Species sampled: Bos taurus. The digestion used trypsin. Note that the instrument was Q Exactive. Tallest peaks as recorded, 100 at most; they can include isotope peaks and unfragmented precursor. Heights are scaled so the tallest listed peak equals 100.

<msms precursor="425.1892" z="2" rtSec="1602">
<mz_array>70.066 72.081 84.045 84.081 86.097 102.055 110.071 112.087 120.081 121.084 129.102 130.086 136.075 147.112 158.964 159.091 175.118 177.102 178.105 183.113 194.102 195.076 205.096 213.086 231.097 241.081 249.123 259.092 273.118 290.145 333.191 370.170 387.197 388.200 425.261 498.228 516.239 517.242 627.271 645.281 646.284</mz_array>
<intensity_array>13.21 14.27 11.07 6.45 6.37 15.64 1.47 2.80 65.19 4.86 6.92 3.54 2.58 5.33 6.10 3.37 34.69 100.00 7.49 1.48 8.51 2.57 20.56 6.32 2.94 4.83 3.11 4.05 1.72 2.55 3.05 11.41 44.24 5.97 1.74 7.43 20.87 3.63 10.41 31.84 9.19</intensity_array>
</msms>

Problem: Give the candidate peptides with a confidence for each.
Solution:
1) GFEEPDR (99%)

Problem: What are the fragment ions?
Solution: imm P 70.066 | imm E-18 84.045 | imm E 102.055 | imm R-17 112.087 | imm F 120.081 | imm F M+1 121.084 | y1 175.118 | a2 177.102 | a2 M+1 178.105 | b2 205.096 | PD internal 213.086 | EE-28 internal 231.097 | EE-18 internal 241.081 | EE internal 259.092 | y2-17 273.118 | y2 290.145 | y3-17 370.170 | y3 387.197 | y3 M+1 388.200 | y4-18 498.228 | y4 516.239 | y4 M+1 517.242 | y5-18 627.271 | y5 645.281 | y5 M+1 646.284